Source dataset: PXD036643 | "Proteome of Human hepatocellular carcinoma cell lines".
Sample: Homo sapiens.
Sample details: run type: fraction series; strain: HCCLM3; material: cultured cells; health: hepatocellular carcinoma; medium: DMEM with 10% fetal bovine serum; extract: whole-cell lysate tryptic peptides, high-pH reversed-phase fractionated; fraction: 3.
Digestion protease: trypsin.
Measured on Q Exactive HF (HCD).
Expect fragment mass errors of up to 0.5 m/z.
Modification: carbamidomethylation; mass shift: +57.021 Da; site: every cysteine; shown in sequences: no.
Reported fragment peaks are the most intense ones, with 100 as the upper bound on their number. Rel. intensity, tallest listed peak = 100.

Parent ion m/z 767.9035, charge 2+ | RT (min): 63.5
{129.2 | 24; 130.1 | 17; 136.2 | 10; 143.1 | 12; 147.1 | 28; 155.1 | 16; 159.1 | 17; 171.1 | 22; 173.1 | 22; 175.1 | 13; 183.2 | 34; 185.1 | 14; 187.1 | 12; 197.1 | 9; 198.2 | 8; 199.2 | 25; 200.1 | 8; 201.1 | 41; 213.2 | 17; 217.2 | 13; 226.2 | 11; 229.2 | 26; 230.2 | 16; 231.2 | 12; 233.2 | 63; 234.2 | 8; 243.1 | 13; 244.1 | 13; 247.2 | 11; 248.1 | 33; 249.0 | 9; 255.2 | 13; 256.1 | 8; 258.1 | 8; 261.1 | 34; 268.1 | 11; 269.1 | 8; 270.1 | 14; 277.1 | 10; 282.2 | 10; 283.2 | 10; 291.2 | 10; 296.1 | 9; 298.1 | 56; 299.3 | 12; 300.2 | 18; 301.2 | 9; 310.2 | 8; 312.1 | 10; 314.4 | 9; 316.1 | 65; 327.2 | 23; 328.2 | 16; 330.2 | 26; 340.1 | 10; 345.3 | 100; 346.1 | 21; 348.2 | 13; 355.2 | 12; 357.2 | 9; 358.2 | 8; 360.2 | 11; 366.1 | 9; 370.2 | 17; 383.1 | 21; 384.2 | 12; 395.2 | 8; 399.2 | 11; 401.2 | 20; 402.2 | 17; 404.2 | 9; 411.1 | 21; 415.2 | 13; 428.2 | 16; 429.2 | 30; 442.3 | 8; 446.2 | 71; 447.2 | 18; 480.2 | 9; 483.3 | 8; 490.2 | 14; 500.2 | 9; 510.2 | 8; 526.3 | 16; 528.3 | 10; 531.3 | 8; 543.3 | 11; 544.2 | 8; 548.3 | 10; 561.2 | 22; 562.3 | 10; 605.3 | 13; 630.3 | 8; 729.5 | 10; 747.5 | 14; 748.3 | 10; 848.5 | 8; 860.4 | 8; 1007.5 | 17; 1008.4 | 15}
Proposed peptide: EADLVFISVN(+0.98)TPTK [98%]
Mods: deamidation on N10
Formula: C69H111N15O24
Protein match: UDP-glucose 6-dehydrogenase (UGDH, O60701)
Protein positions: 81-94
Residues the ladder does not order: E1-A2, S8-V9
Annotated peaks:
* 147.1 = y1
* 248.1 = y2
* 345.3 = y3
* 446.2 = y4
* 561.2 = y5
* 747.5 = y7
* 860.4 = y8
* 1007.5 = y9
* 201.1 = b2
* 316.1 = b3
* 429.2 = b4
* 528.3 = b5
* 543.3 = y5-H2O
* 298.1 = b3-H2O
* 411.1 = b4-H2O
* 510.2 = b5-H2O
* 173.1 = a2
* 401.2 = a4
* 500.2 = a5
* 447.2 = y4 isotope
* 562.3 = y5 isotope